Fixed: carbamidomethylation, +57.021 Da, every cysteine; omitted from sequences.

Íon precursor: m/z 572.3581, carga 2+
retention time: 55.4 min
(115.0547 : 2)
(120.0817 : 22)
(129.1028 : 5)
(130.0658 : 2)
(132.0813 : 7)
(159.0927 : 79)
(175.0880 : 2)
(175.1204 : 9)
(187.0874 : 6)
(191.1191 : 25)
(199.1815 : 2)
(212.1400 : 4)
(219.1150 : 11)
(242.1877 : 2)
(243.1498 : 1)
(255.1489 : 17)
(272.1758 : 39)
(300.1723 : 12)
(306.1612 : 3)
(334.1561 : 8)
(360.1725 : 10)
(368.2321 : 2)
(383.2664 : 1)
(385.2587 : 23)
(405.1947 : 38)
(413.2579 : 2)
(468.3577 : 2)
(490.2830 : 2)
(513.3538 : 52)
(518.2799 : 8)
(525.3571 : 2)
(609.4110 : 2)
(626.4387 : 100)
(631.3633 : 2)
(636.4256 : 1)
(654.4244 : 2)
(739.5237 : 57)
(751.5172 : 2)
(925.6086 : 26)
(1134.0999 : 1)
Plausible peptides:
#1 AFWIIKLPR (confident)
Formula: C58H90N14O10
Calculated monoisotopic mass: 1142.6964 Da
Error: +4.6 ppm
Protein: Dickkopf-like protein 1 (DKKL1, Q9UK85)
Organism: Homo sapiens
Measured neutral mass: 1142.702 Da
Ion assignments:
m/z 120.08: imm F
m/z 159.09: imm W
m/z 175.12: y1
m/z 191.12: a2
m/z 219.12: b2
m/z 242.19: internal-IK
m/z 255.15: y2-NH3
m/z 272.18: y2
m/z 300.17: internal-WI
m/z 306.16: internal-FW-CO
m/z 334.16: internal-FW
m/z 368.23: y3-NH3
m/z 385.26: y3
m/z 405.19: b3
m/z 413.26: internal-WII
m/z 468.36: internal-IIKL
m/z 490.28: a4
m/z 513.35: y4
m/z 518.28: b4
m/z 609.41: y5-NH3
m/z 626.44: y5
m/z 631.36: b5
m/z 739.52: y6
m/z 925.61: y7

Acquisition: Organism(s): Homo sapiens. The spectra were recorded with HCD fragmentation.